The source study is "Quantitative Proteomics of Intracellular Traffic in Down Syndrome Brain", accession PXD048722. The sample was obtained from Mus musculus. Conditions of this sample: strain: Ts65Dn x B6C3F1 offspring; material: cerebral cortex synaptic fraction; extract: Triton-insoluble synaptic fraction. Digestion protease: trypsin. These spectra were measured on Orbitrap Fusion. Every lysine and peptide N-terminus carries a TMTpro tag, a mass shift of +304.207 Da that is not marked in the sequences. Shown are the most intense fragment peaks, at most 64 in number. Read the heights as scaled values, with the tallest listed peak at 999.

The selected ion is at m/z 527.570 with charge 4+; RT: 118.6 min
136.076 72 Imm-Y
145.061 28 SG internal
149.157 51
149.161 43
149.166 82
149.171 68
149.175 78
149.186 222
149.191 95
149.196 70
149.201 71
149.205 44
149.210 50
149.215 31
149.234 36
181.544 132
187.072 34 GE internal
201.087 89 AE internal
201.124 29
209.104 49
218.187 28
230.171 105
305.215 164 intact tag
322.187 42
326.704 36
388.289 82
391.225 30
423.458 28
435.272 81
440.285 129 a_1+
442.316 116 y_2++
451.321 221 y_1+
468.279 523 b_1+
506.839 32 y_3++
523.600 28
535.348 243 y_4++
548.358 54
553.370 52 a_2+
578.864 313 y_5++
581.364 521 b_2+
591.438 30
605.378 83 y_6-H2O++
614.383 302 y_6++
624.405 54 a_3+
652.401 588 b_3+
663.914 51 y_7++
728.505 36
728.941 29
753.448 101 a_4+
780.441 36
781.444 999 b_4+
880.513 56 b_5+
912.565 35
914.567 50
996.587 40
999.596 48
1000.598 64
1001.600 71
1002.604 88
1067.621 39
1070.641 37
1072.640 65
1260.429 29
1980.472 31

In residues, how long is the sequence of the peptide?
It contains 11 residues.

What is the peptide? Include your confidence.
{"YLAEVASGEKK": 0.99}

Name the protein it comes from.
14-3-3 protein eta (Ywhah, P68510), residues 133 to 143.

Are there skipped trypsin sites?
1, after K10.

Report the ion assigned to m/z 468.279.
Identity of m/z 468.279: b_1+ - the first residue (Y), charge 1+.

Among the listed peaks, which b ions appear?
b1, b2, b3, b4 and b5.